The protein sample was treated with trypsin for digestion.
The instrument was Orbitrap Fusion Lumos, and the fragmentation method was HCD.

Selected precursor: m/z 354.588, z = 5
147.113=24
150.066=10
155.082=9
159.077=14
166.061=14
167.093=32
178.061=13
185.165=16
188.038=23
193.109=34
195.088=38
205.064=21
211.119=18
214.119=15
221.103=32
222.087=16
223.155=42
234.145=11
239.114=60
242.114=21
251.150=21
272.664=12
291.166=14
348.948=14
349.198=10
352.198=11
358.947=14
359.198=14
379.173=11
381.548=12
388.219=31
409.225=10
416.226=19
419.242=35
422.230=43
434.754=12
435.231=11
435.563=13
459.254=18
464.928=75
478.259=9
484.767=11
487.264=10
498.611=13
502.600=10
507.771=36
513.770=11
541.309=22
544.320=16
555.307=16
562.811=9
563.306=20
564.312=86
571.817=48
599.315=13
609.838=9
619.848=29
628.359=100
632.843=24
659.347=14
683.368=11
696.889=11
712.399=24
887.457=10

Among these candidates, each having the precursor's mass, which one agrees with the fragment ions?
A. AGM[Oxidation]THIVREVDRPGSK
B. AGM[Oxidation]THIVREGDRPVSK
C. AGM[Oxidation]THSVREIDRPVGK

A

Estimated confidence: near certain, 99%
Matched peaks: 147.113 [y1] | 234.145 [y2] | 291.166 [y3] | 388.219 [y4] | 544.320 [y5] | 272.664 [y5^2] | 659.347 [y6] | 887.457 [y8] | 571.817 [y10^2] | 381.548 [y10^3] | 628.359 [y11^2] | 419.242 [y11^3] | 696.889 [y12^2] | 464.928 [y12^3] | 498.611 [y13^3] | 435.231 [y8-H2O^2] | 513.770 [y9-NH3^2] | 562.811 [y10-H2O^2] | 563.306 [y10-NH3^2] | 619.848 [y11-NH3^2] | 242.114 [int(PGS)] | 352.198 [int(THI)]